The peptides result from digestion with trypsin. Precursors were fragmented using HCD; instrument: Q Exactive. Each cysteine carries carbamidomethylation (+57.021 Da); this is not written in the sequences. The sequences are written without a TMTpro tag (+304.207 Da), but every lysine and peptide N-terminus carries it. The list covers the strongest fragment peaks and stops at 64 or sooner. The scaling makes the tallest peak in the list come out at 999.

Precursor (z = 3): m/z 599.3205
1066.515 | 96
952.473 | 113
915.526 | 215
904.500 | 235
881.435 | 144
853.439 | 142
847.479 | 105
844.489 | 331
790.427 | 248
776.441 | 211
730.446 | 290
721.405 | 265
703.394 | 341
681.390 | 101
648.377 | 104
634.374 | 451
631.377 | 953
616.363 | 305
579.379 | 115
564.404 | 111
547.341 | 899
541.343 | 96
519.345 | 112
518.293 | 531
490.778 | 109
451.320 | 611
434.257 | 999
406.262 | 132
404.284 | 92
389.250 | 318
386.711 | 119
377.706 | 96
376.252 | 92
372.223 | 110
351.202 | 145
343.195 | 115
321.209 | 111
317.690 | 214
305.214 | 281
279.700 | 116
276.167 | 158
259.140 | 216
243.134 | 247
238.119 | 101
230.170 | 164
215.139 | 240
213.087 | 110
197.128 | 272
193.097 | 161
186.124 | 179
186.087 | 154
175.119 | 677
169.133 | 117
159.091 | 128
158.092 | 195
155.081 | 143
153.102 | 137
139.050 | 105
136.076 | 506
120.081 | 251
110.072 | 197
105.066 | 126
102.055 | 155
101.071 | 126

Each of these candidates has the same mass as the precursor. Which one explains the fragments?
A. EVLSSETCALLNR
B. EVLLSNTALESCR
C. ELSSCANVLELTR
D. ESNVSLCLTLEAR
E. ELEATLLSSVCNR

ELSSCANVLELTR, candidate C.

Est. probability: 99%
Interpreted peaks:
102.055 E immonium
158.092 y1-NH3
175.119 y1
186.087 int. AN
186.124 y3-H2O²⁺
197.128 int. LT-H2O
215.139 int. LT
243.134 int. LE
259.140 y2-NH3
276.167 y2
305.214 whole tag
372.223 y3-NH3
389.250 y3
406.262 a1
434.257 b1
518.293 y4
519.345 a2
547.341 b2
616.363 b3-H2O
631.377 y5
634.374 b3
703.394 b4-H2O
721.405 b4
730.446 y6
844.489 y7
853.439 a5
881.435 b5
915.526 y8
952.473 b6
1066.515 b7